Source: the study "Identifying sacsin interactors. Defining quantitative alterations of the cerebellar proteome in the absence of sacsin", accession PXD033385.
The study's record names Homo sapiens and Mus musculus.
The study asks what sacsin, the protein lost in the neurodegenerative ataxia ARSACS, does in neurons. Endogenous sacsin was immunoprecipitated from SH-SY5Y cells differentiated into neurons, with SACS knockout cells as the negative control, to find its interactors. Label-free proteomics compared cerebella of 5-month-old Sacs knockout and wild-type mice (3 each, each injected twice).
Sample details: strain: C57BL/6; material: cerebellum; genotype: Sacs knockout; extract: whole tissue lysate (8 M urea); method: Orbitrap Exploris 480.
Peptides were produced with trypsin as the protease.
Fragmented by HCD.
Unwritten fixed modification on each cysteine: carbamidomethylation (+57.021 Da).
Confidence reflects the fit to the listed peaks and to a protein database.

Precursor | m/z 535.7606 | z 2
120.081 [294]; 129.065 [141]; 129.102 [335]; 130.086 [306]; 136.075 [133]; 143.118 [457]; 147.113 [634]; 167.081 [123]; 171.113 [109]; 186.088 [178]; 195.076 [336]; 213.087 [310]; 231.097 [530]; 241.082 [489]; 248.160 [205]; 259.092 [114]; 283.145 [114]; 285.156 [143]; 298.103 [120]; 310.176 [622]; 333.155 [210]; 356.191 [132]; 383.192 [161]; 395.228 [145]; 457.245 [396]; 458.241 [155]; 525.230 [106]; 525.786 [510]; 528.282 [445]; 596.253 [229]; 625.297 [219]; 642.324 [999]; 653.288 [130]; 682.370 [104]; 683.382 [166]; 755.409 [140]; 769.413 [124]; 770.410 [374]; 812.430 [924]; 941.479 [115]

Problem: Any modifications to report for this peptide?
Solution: No.

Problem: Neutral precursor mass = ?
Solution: That works out to 1069.507 Da: (m/z − 1.00728) × 2.

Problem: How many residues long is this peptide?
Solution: Number of residues: 9.

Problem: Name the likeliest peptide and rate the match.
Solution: EEGLNAFYK 99%

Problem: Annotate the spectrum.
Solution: 120.081 is F immonium, 129.102 is y1-H2O, 130.086 is y1-NH3, 136.075 is Y immonium, 143.118 is int GL-CO, 147.113 is y1, 171.113 is int GL, 186.088 is int NA, 231.097 is a2, 241.082 is b2-H2O, 259.092 is b2, 285.156 is int GLN, 298.103 is b3-H2O, 310.176 is y2, 333.155 is int NAF, 356.191 is int GLNA, 457.245 is y3, 525.230 is b5-H2O, 528.282 is y4, 625.297 is y5-NH3, 642.324 is y5, 755.409 is y6, 812.430 is y7, 941.479 is y8

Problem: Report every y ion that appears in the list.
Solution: y1, y2, y3, y4, y5, y6, y7 and y8.

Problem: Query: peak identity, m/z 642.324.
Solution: The peak at m/z 642.324 is assigned to y5, which represents the last 5 residues (NAFYK), charge 1+.